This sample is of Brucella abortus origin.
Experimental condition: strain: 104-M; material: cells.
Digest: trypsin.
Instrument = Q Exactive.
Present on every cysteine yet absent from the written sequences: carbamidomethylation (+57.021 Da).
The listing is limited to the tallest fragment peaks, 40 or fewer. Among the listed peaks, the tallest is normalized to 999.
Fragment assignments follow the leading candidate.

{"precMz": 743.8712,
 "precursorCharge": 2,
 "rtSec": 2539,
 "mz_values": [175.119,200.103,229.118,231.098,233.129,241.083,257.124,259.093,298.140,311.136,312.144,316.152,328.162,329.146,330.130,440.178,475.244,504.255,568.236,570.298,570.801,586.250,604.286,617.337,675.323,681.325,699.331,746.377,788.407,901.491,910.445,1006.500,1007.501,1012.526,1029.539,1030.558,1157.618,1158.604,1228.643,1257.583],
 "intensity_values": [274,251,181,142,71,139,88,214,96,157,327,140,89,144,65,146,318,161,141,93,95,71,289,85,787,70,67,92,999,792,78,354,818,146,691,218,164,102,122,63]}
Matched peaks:
- y1, 175.119
- y3, 475.244
- y4, 604.286
- y5, 675.323
- y6, 788.407
- y7, 901.491
- y8, 1029.539
- y9, 1157.618
- y10, 1228.643
- b2, 259.093
- b3, 330.130
- b5, 586.250
- b6, 699.331
- y8-NH3, 1012.526
- y9-H2O++, 570.298
- y9-NH3++, 570.801
- b2-H2O, 241.083
- b4-H2O, 440.178
- b5-H2O, 568.236
- b6-H2O, 681.325
- a2, 231.098
- internal AQ, 200.103
- internal QQ, 257.124
- internal EAQ-H2O, 311.136
- internal AQQ, 328.162
- internal EAQ, 329.146
Peptide call: EEAQQLLAEYHR (confidence 99%)
Elemental formula: C64H99N19O22
Calculated mass: 1485.7212 Da
Intensity explained: 70%
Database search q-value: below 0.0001
From protein: ATP synthase subunit b 2 (atpF2, Q2YMC4)
Residues: 50-61
Species: Brucella abortus